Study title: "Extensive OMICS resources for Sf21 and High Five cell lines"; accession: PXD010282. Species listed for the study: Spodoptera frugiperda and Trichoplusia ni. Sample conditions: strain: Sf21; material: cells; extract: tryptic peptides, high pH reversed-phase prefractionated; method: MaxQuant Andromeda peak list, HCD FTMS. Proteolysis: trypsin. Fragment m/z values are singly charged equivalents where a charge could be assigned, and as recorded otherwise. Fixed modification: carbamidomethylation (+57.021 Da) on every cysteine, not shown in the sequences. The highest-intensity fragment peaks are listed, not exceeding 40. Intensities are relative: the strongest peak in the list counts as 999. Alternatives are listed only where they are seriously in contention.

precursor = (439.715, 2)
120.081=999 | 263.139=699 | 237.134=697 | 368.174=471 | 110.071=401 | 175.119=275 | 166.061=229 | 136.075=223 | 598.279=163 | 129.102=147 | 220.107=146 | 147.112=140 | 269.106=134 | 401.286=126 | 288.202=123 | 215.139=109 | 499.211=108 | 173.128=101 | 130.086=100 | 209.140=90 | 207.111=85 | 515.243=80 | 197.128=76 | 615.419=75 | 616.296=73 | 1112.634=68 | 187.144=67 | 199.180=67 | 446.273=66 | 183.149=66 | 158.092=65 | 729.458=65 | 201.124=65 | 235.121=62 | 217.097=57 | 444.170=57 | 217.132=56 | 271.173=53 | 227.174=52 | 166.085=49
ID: VHMFTPF, almost certain
Mods: none | Chemical formula: C43H59N9O9S | Calculated monoisotopic mass: 877.4156 Da | Backbone bonds with an ion: 5 of 6 | Termini: one end was not made by the enzyme | Order not shown by the fragments: V1-H2
Peaks accounted for: 110.071 [imm(H)] | 120.081 [imm(F)] | 166.085 [y1] | 209.140 [a2] | 237.134 [b2] | 263.139 [y2] | 269.106 [internal HM] | 368.174 [b3] | 515.243 [b4] | 598.279 [b5-18] | 616.296 [b5]